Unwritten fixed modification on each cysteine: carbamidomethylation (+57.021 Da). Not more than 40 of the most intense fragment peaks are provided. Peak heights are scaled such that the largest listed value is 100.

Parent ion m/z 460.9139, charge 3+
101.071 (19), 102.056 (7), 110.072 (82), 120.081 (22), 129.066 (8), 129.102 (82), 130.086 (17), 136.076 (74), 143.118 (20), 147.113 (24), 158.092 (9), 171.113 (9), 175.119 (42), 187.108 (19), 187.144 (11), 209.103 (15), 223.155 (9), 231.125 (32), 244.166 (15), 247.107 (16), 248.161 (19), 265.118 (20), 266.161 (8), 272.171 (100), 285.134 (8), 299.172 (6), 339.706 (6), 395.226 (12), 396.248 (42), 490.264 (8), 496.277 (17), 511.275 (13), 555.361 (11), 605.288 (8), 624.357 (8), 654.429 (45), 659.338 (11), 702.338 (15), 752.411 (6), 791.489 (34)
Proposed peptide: KHAVGAGTYTFTK (prob. 0.99)
Formula: C63H97N17O18
Precursor mass error: +0.1 ppm
Cleavages seen: 6 of 12
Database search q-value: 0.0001
Protein match: Protein bcp-1 (bcp-1, Q7S8R3)
Residues: 236-248
Observed mass: 1379.720 Da
Peaks accounted for:
101.071 19 ?
102.056 7 ?
110.072 82 Imm-H
120.081 22 Imm-F
129.066 8 ?
129.102 82 y1-H2O
130.086 17 y1-NH3
136.076 74 Imm-Y
143.118 20 ?
147.113 24 y1
158.092 9 ?
171.113 9 ?
175.119 42 ?
187.108 19 ?
187.144 11 ?
209.103 15 ?
223.155 9 ?
231.125 32 ?
244.166 15 ?
247.107 16 ?
248.161 19 y2
265.118 20 ?
266.161 8 b2
272.171 100 ?
285.134 8 ?
299.172 6 internal AVGA
339.706 6 ?
395.226 12 y3
396.248 42 ?
490.264 8 ?
496.277 17 y4
511.275 13 ?
555.361 11 ?
605.288 8 ?
624.357 8 ?
654.429 45 ?
659.338 11 y5
702.338 15 ?
752.411 6 ?
791.489 34 ?

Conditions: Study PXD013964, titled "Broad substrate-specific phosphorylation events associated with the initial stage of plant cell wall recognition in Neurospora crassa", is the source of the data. Sample: Neurospora crassa. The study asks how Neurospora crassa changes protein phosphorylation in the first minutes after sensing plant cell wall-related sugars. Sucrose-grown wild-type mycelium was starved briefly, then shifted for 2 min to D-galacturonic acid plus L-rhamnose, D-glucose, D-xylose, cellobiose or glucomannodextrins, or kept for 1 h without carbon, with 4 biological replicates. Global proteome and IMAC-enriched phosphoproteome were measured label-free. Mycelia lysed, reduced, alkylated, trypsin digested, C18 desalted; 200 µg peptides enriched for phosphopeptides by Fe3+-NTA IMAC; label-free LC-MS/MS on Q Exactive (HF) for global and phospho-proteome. The protease here was trypsin.